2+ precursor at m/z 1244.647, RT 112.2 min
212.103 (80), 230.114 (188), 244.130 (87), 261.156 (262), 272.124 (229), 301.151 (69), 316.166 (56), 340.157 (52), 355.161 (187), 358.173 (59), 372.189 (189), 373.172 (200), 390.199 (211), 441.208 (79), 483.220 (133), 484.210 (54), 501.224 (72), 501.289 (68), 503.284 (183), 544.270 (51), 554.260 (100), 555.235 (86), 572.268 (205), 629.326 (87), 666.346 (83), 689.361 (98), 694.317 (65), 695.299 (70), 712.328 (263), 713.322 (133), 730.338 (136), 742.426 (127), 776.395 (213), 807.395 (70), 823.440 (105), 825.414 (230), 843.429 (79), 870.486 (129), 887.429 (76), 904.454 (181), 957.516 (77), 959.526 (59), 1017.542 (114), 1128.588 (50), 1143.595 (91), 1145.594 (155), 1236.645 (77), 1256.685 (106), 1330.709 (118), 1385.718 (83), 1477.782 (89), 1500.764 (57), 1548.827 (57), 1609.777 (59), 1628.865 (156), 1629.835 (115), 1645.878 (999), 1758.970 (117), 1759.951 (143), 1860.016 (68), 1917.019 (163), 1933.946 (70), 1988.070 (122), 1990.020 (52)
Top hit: DGVTQAGTLPAFK[+57.0215]QIQSWIENK - 0.90
Theoretical neutral mass: 2487.2758 Da; Intensity explained: 77%; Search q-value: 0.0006
Identified fragments:
212.103 80 int(TQ-H2O)
230.114 188 int(TQ)
244.130 87 a3
261.156 262 y2
272.124 229 b3
301.151 69 int(TQA)
316.166 56 int(PAF)
340.157 52 unassigned
355.161 187 b4-H2O
358.173 59 int(TQAG)
372.189 189 y3-H2O
373.172 200 b4
390.199 211 y3
441.208 79 unassigned
483.220 133 b5-H2O
484.210 54 b5-NH3
501.224 72 b5
501.289 68 unassigned
503.284 183 y4
544.270 51 a6
554.260 100 b6-H2O
555.235 86 b6-NH3
572.268 205 b6
629.326 87 unassigned
666.346 83 unassigned
689.361 98 y5
694.317 65 unassigned
695.299 70 unassigned
712.328 263 b8-H2O
713.322 133 unassigned
730.338 136 b8
742.426 127 int(PAFK[+57.0215]QI)
776.395 213 y6
807.395 70 unassigned
823.440 105 y13^2
825.414 230 b9-H2O
843.429 79 b9
870.486 129 unassigned
887.429 76 y7-NH3
904.454 181 y7
957.516 77 unassigned
959.526 59 unassigned
1017.542 114 y8
1128.588 50 unassigned
1143.595 91 unassigned
1145.594 155 y9
1236.645 77 unassigned
1256.685 106 unassigned
1330.709 118 y10
1385.718 83 unassigned
1477.782 89 y11
1500.764 57 unassigned
1548.827 57 y12
1609.777 59 unassigned
1628.865 156 y13-NH3
1629.835 115 unassigned
1645.878 999 y13
1758.970 117 y14
1759.951 143 unassigned
1860.016 68 y15
1917.019 163 y16
1933.946 70 unassigned
1988.070 122 y17
1990.020 52 unassigned

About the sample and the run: The sample material stems from Bombyx mori. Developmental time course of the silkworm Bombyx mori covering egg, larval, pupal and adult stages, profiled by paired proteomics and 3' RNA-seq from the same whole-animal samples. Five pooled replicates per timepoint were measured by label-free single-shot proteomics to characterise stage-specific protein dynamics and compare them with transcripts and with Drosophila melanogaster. Recorded for this sample: material: whole animal; time: egg, freshly laid (white); stage: egg. Digested with trypsin. The spectra come from Orbitrap Exploris 480, and fragmentation was by HCD.